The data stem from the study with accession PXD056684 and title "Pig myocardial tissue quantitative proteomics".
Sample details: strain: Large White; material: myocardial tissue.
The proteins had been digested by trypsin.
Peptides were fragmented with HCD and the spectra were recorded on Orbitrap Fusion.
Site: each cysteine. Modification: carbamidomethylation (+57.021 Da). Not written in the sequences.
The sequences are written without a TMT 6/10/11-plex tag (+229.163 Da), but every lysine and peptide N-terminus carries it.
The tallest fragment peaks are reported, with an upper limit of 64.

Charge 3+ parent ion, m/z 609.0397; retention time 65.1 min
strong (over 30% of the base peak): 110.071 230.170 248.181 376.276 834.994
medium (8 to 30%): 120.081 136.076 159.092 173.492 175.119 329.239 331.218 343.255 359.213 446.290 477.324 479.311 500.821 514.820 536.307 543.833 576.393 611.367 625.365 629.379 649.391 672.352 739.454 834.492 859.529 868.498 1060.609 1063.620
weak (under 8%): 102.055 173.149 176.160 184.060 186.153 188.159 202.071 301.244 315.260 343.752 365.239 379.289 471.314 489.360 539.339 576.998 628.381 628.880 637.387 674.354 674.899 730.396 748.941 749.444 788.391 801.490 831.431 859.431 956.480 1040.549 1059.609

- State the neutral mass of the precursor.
  By the relation M = (m/z − 1.00728) × 3, M is 1824.097 Da.

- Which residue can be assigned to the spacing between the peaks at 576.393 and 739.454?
  The step is 163.061; tyrosine (Y) has residue mass 163.063 and matches it.

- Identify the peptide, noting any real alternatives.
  {"VKVGN[Deamidated]EYVTK": 0.98}

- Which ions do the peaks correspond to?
  102.055: immonium E
136.076: immonium Y
230.170: cleaved tag
301.244: a1+
329.239: b1+
343.752: b2++
376.276: y1+
477.324: y2+
479.311: b5++
543.833: b6++
576.393: y3+
625.365: b7++
629.379: int KVGN[Deamidated]
674.899: b8++
739.454: y4+
748.941: y9++
749.444: y9++ M+1
868.498: y5+
1040.549: y7+

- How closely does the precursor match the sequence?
  +0.4 ppm, based on a calculated m/z of 609.0395.